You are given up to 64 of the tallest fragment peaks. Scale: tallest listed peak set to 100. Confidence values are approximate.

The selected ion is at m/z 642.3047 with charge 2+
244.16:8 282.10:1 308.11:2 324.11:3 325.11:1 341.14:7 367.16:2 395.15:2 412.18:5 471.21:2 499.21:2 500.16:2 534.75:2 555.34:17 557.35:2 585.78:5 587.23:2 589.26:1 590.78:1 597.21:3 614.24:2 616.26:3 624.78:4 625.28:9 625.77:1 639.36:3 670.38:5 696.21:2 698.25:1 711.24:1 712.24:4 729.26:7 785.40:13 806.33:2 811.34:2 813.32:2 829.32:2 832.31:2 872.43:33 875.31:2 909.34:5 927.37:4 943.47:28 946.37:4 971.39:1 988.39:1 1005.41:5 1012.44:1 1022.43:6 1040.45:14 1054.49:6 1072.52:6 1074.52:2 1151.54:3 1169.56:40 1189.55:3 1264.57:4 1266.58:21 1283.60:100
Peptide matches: {"NPEASDDPTIPK": 0.99}
Modified residues: none
Chemical formula: C54H86N14O22
Precursor mass error: -7.2 ppm
Intensity explained: 77%
Bonds covered: 9 of 11
Protein match: Sm domain-containing protein (PDIGIT_LOCUS1628, A0A9W4U5M1)
Protein's organism: Periconia digitata
Precursor neutral mass: 1282.595 Da
Ions assigned:
  244.16 y2
  555.34 y5
  670.38 y6
  785.40 y7
  872.43 y8
  943.47 y9
  1072.52 y10
  1169.56 y11
  341.14 b3
  412.18 b4
  499.21 b5
  614.24 b6
  729.26 b7
  927.37 b9
  1040.45 b10
  1054.49 y10-H2O
  1151.54 y11-H2O
  324.11 b3-NH3
  395.15 b4-NH3
  597.21 b6-NH3
  711.24 b7-H2O
  712.24 b7-NH3
  909.34 b9-H2O
  1022.43 b10-H2O
  471.21 a5
  1283.60 precursor

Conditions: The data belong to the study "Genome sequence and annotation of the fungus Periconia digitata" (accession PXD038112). The sample was sourced from Periconia digitata. Sample conditions: strain: Y3 (CNCM I-4278); material: mycelium. The peptides come from proteins digested with trypsin. Spectrometer: timsTOF Pro.